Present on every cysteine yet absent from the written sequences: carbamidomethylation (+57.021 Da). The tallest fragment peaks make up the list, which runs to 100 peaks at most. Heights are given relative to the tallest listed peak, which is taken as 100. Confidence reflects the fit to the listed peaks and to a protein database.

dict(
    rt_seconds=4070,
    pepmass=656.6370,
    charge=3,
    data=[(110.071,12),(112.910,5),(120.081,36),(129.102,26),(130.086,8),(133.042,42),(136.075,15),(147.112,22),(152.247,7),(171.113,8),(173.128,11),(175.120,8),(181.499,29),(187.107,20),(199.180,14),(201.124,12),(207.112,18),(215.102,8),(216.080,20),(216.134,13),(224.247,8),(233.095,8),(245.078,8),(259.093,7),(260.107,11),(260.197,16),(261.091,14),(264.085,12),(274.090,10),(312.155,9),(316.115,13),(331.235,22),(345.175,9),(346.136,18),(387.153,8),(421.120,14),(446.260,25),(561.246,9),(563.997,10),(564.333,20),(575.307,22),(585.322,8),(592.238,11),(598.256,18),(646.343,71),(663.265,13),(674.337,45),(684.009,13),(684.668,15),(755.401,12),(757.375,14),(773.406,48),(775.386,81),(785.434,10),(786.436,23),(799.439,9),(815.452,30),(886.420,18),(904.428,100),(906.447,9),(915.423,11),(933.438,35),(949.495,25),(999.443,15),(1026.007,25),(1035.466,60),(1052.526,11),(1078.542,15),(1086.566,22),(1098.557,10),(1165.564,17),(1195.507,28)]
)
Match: SKEESLVCMEEAEDALK
Probability correct: 0.99
Could also be: none found
Modifications: only the fixed ones
Formula: C80H134N20O33S2
Theoretical neutral mass: 1966.8864 Da
Precursor error: +1.4 ppm
Share of listed intensity explained: 60%
Bonds covered: 14 of 16
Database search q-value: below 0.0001
Neutral mass: 1966.889 Da
Peak labels: 147.112: y1, 260.197: y2, 331.235: y3, 446.260: y4, 575.307: y5, 646.343: y6, 775.386: y7, 904.428: y8, 1035.466: y9, 1195.507: y10, 598.256: y10²⁺, 216.134: b2, 345.175: b3, 561.246: b5, 674.337: b6, 773.406: b7, 933.438: b8, 129.102: y1-H2O, 130.086: y1-NH3, 757.375: y7-H2O, 886.420: y8-H2O, 755.401: b7-H2O, 915.423: b8-H2O, 173.128: internal SL-CO, 201.124: internal SL, 233.095: internal ME-CO, 245.078: internal ED, 259.093: internal EE, 260.107: internal VC, 261.091: internal ME, 316.115: internal AED, 387.153: internal AEDA, 421.120: internal CME, 133.042: Imm-C(cam)

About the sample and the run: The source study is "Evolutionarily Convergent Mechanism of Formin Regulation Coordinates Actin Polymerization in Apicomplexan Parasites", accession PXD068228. Taxonomy: Toxoplasma gondii ME49. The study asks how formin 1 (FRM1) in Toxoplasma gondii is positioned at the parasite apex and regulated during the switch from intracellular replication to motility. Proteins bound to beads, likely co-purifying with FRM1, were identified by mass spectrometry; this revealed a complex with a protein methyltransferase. Sample details: strain: ME49; extract: in-gel tryptic digest. Digested with trypsin. Instrument for these spectra: Orbitrap Eclipse.